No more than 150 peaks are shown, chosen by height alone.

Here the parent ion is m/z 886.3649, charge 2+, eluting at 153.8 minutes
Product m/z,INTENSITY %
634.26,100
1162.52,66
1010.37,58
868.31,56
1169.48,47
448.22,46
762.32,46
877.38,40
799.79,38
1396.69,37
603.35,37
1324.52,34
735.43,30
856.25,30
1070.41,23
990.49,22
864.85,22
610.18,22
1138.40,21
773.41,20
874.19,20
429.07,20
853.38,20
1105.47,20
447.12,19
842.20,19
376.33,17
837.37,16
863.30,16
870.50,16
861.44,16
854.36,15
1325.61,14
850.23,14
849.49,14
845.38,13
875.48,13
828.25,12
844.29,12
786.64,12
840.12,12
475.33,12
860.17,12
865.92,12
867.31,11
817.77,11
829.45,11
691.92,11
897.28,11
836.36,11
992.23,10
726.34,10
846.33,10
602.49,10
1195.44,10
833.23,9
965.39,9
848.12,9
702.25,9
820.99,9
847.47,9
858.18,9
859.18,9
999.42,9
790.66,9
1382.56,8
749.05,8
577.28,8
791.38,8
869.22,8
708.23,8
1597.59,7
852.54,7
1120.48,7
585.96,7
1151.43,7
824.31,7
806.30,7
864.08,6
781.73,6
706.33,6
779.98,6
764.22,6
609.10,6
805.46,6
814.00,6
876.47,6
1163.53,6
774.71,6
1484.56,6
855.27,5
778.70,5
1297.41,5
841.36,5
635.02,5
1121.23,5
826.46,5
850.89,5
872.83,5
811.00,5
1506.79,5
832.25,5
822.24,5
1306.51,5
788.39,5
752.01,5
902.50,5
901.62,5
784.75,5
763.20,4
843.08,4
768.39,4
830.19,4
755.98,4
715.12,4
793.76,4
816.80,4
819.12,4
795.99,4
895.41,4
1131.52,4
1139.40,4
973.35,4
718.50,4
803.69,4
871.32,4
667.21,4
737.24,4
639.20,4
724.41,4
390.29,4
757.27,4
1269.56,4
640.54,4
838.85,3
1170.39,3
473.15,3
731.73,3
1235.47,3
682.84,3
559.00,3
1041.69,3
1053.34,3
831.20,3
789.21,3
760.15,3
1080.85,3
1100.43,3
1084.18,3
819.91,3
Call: [Acetyl]-MESGYGDDLQGEC[Carbamidomethyl]LR [secure, 99%]
PTMs: acetylation on the N-terminus and carbamidomethylation on C13
Theoretical neutral mass: 1770.7189 Da
Error: -2.1 ppm
Backbone bonds with an ion: 14 of 14
Measured neutral mass: 1770.715 Da
Fragment annotation:
mz,ion
448.22,y3
577.28,y4
634.26,y5
762.32,y6
875.48,y7
990.49,y8
1105.47,y9
1162.52,y10
1382.56,y12
691.92,y12^2+
735.43,y13^2+
799.79,y14^2+
447.12,b4
610.18,b5
667.21,b6
897.28,b8
1010.37,b9
1138.40,b10
1195.44,b11
1324.52,b12
1484.56,b13
1597.59,b14
429.07,b4-H2O
764.22,b7-H2O
1120.48,b10-H2O
1306.51,b12-H2O
639.20,a6
877.38,precursor-H2O^2+
763.20,y6 iso1
876.47,y7 iso1
1139.40,b10 iso1
1163.53,y10 iso1

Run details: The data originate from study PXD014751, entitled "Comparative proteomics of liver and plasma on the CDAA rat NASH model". The sample derives from Rattus norvegicus. Experimental condition: strain: Han Wistar (RjHan:WI); time: 12 weeks on diet; diet: CDAA and CSAA animals mixed in one TMT plex. Digestion protease: trypsin. Setup: Orbitrap Fusion Lumos, CID. Low-resolution MS/MS; allow 0.5 m/z on fragment masses.